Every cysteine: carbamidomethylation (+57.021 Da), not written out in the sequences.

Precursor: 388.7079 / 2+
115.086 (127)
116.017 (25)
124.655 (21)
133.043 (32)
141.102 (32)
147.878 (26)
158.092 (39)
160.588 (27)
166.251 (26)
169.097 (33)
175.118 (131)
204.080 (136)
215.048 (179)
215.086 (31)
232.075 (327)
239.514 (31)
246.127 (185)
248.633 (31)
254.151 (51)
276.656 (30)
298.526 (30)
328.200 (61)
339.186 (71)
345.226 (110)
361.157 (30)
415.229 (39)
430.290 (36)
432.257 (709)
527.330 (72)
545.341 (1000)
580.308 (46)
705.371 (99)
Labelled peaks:
133.043,a1
158.092,y1-NH3
175.118,y1
204.080,a2
232.075,b2
527.330,y5-H2O
545.341,y5
Proposed sequence: CAVLGTR [30%] / CALVGTR [5%] / anything else [65%]
The peaks leave doubt about the order of one residue pair.
Observed mass: 775.401 Da

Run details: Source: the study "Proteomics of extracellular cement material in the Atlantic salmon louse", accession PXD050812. The sample derives from Lepeophtheirus salmonis. The sample: material: cement (egg string material); time: adult female; extract: SDS-PAGE gel band at 100 kDa. The proteins were cleaved with trypsin. Acquired on Orbitrap Eclipse with HCD.